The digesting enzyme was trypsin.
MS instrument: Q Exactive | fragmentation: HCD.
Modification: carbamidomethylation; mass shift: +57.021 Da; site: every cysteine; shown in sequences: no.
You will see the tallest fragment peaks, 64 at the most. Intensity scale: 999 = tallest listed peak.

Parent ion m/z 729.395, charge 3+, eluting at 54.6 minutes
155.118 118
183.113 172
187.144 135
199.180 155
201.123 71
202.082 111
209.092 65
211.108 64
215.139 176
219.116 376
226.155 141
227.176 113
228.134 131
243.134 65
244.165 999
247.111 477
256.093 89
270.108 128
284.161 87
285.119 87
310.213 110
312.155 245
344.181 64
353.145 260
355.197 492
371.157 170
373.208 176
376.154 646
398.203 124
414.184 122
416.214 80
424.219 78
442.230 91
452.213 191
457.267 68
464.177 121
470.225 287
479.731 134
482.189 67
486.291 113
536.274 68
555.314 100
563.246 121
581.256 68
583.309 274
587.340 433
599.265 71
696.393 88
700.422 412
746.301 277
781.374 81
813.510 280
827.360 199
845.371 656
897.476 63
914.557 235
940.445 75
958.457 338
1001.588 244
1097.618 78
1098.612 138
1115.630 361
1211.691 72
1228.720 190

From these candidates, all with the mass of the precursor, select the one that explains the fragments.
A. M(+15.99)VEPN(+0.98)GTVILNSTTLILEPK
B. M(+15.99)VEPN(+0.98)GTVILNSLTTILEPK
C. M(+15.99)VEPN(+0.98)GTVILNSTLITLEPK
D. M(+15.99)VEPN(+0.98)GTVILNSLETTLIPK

C fits best. How many b and y ions match? 13 for A, 13 for B, 15 for C and 10 for D.

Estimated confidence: high
Explained peaks: 244.17 y2, 373.21 y3, 486.29 y4, 587.34 y5, 700.42 y6, 813.51 y7, 914.56 y8, 1001.59 y9, 1115.63 y10, 1228.72 y11, 247.11 b2, 376.15 b3, 746.30 b7, 845.37 b8, 958.46 b9, 226.16 y2-H2O, 355.20 y3-H2O, 1097.62 y10-H2O, 1098.61 y10-NH3, 1211.69 y11-NH3, 183.11 b2-CH4SO, 312.16 b3-CH4SO, 581.26 b6-CH4SO, 781.37 b8-CH4SO, 827.36 b8-H2O, 940.45 b9-H2O, 219.12 a2, 187.14 int(TL-CO), 199.18 int(IL-CO), 201.12 int(TV), 202.08 int(NS), 215.14 int(TL), 227.18 int(IL), 228.13 int(LN), 243.13 int(LE), 270.11 int(PN(+0.98)G), 344.18 int(TLE), 371.16 int(PN(+0.98)GT), 416.21 int(LNST), 457.27 int(ITLE), 470.23 int(PN(+0.98)GTV), 583.31 int(PN(+0.98)GTVI)